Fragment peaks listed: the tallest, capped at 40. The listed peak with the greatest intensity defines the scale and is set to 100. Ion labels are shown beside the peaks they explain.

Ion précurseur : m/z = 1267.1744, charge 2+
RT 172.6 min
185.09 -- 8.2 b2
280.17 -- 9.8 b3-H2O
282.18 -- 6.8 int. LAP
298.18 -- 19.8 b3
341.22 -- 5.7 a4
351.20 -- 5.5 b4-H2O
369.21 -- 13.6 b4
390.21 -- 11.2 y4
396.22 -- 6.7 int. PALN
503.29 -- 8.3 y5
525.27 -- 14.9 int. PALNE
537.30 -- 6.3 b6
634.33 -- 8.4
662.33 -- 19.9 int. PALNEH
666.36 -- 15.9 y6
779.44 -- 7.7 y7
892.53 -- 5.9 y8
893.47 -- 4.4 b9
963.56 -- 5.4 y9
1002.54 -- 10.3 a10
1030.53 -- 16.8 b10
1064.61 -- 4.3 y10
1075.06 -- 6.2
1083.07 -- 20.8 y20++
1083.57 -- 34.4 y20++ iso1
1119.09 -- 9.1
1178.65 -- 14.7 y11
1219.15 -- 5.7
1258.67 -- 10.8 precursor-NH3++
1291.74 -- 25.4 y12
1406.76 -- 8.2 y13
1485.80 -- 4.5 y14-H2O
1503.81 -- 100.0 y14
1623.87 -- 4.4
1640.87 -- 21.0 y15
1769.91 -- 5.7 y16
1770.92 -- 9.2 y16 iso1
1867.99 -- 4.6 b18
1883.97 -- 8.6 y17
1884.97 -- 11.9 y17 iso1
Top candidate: PSLAPALNEHPDINTALIYLGASR
Conf.: 0.99
Also possible: none
PTMs: none; Formula: C113H181N31O35; Precursor mass error: +0.2 ppm; Intensity explained: 94%; Backbone bonds with an ion: 18 of 23; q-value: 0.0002; Source protein: Citrate lyase, subunit2 (CT1088, Q8KDG2); Organism: Chlorobaculum tepidum; Neutral mass: 2532.334 Da; Peptide ends: one end was not made by the enzyme

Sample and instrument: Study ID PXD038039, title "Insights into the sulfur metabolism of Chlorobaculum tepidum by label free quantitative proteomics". The material is from Chlorobaculum tepidum TLS. Recorded for this sample: material: whole cell lysate; time: 40 hours post incubation. Enzyme used for proteolysis: trypsin. The fragments were produced by HCD.